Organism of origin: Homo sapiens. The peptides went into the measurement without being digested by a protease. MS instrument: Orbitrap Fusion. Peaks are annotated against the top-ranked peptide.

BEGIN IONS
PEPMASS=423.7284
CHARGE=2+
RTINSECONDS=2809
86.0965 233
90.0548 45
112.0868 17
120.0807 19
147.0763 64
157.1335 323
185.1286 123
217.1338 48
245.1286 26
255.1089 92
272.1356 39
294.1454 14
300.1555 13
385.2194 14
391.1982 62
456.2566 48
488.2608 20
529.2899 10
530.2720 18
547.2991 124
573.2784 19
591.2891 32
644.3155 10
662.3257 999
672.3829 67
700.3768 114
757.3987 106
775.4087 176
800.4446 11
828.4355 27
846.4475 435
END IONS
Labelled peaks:
86.0965 → Imm-L/I
90.0548 → y1+
112.0868 → Imm-R-NH3
120.0807 → Imm-F
147.0763 → y2+
157.1335 → a2+
185.1286 → b2+
217.1338 → internal PF-CO
245.1286 → internal PF
272.1356 → internal DR
294.1454 → y3+
300.1555 → b3+
385.2194 → internal LDR
391.1982 → y4+
456.2566 → b4+
530.2720 → y5-NH3+
547.2991 → y5+
644.3155 → y6-H2O+
662.3257 → y6+
672.3829 → a6+
700.3768 → b6+
757.3987 → b7+
775.4087 → y7+
846.4475 → precursor+
Candidates, best first:
- ALDRPFGA (confidence 99%)
Monoisotopic mass: 845.4396 Da | Error: +3.2 ppm | Matched intensity: 94% | Order taken from the database: none